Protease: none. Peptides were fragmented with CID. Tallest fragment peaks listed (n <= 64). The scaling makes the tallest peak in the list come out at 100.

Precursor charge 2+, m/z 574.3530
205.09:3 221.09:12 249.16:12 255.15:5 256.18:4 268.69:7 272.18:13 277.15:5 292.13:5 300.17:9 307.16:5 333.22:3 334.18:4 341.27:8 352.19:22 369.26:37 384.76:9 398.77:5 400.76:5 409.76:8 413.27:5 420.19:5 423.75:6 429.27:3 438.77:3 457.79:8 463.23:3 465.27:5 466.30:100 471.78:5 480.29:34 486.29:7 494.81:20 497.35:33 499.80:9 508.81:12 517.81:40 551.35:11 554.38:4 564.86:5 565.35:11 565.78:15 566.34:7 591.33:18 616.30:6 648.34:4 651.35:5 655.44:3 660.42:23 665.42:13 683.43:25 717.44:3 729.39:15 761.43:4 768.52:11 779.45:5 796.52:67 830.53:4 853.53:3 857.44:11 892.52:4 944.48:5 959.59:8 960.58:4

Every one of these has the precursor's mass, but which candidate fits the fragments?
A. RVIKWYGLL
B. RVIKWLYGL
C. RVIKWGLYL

Candidate B, RVIKWLYGL.

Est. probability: 0.99
Assignments: {"221.09": "YG internal", "249.16": "LY-CO internal", "256.18": "b2", "272.18": "WL-CO internal", "277.15": "LY internal", "300.17": "WL internal", "333.22": "b5-H2O^2", "334.18": "y3-H2O", "341.27": "a3", "352.19": "y3", "369.26": "b3", "398.77": "b6^2", "463.23": "WLY internal", "465.27": "y4", "471.78": "b7-NH3^2", "480.29": "b7^2", "497.35": "b4", "499.80": "b8-H2O^2", "508.81": "b8^2", "565.35": "parent-H2O^2", "591.33": "KWLY internal", "651.35": "y5", "655.44": "a5", "665.42": "b5-H2O", "683.43": "b5", "768.52": "a6", "779.45": "y6", "796.52": "b6", "892.52": "y7", "959.59": "b7"}
Probably co-isolated: RMWAAIQSW, 2+, precursor 574.79. Ions: y2 292.13, y3 420.19, b5 616.30, b6 729.39, b7 857.44, b8 944.48